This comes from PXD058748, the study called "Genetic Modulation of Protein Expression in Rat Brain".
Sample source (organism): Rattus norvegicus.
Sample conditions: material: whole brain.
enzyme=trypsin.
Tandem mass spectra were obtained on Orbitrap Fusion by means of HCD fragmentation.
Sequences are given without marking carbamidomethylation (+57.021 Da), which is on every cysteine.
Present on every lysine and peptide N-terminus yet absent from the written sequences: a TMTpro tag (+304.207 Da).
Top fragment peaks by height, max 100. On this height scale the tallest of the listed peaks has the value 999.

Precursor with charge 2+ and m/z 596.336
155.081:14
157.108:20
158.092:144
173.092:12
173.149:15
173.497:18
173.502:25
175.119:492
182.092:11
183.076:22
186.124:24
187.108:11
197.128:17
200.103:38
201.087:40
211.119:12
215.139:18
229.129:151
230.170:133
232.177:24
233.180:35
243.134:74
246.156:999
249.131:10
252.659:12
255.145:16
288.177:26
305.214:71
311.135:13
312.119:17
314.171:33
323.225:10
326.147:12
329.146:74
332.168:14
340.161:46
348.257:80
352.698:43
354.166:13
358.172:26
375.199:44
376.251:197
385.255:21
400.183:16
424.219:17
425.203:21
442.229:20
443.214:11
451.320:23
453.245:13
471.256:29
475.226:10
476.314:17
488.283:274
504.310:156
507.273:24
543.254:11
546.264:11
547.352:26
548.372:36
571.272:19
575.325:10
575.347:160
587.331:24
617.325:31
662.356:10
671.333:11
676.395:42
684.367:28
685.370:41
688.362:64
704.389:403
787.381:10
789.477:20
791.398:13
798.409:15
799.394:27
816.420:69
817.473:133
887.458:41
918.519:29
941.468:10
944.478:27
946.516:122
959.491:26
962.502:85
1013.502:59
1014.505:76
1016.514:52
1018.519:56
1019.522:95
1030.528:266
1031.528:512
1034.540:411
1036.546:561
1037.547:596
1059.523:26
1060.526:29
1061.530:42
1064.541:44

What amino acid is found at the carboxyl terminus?
Arginine, i.e. R.

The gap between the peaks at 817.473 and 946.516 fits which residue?
Between the peaks lies a gap of 129.043, matching glutamate (E), for which the residue mass is 129.043.

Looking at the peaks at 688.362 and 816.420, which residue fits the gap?
Observed 128.058, residue mass 128.059, matched to glutamine (Q).

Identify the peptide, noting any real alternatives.
* AQAELEAR, probability 0.99

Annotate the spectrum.
- y1, 175.119
- y2, 246.156
- y3, 375.199
- y4, 488.283
- y5, 617.325
- y6, 688.362
- y7, 816.420
- b1, 376.251
- b2, 504.310
- b3, 575.347
- b4, 704.389
- b5, 817.473
- b6, 946.516
- y1-H2O, 157.108
- y1-NH3, 158.092
- y2-NH3, 229.129
- y3-NH3, 358.172
- y4-NH3, 471.256
- y6-NH3, 671.333
- y7-H2O, 798.409
- y7-NH3, 799.394
- a1, 348.257
- a2, 476.314
- a3, 547.352
- a4, 676.395
- a5, 789.477
- a6, 918.519
- p-H2O 2+, 587.331
- AE-CO internal, 173.092
- AE-H2O internal, 183.076
- QA internal, 200.103
- AE internal, 201.087
- EL-CO internal, 215.139
- EL internal, 243.134
- QAE-H2O internal, 311.135
- AEL internal, 314.171
- QAE internal, 329.146
- QAEL internal, 442.229
- AELE internal, 443.214
- cleaved tag, 305.214

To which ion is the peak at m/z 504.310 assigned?
It is b2 at m/z 504.310: the first 2 residues (AQ), charge 1+.

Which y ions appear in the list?
y1, y2, y3, y4, y5, y6 and y7.

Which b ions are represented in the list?
b1, b2, b3, b4, b5 and b6.

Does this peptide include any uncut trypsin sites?
No, none.